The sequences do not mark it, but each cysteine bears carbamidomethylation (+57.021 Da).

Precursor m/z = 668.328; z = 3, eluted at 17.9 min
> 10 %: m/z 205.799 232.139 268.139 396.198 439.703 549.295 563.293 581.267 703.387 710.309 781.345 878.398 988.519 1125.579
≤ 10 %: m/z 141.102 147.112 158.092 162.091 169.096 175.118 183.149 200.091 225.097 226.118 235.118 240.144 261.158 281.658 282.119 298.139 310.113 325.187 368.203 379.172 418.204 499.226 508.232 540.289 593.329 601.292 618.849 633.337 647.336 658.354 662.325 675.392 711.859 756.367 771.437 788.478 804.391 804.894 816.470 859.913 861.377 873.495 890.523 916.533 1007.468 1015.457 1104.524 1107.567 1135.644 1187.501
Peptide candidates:
- (-17.03)-QRQPPLLGDHPAEYGEGR, probability 0.99
Modifications: cyclisation to pyroglutamate on the N-terminus | Calculated monoisotopic mass: 2001.9657 Da | Share of listed intensity explained: 82% | Cleavages seen: 13 of 17 | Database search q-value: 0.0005 | Source protein: Heterogeneous nuclear ribonucleoprotein L (Hnrnpl, G5E924) | Position in protein: 293-310 | Protein's organism: Mus musculus | Measured neutral mass: 2001.962 Da | Order not shown by the fragments: Q1-R2, P4-L6, G15-E16
Annotation: internal PA-28 141.102; y1-17 158.092; internal PA 169.096; y1 175.118; internal QP 226.118; y2 232.139; internal HP 235.118; a2 240.144; b2 268.139; internal PAE 298.139; internal GDH 310.113; a3 368.203; b3-17 379.172; b3 396.198; y4 418.204; y8^2 439.703; y9-18^2 499.226; y9^2 508.232; b10^2 563.293; y5 581.267; internal PPLLGD 593.329; internal PLLGDH 633.337; b12^2 647.336; parent-18^3 662.325; a6 675.392; b6 703.387; y6 710.309; b13^2 711.859; y7 781.345; a7 788.478; y15^2 804.391; y15^2 13C 804.894; b7 816.470; y16-17^2 859.913; y8-17 861.377; b8 873.495; y8 878.398; b9 988.519; y9 1015.457; b10-18 1107.567; b10 1125.579; y11 1187.501

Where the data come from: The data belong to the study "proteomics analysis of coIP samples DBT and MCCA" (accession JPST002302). Organism(s): Mus musculus. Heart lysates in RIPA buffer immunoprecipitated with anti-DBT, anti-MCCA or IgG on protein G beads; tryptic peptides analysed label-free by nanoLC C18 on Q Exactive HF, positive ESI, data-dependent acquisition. Sample details: genotype: wild type; treatment: anti-MCCA antibody pull-down. Proteolysis: trypsin. Ions fragmented via HCD.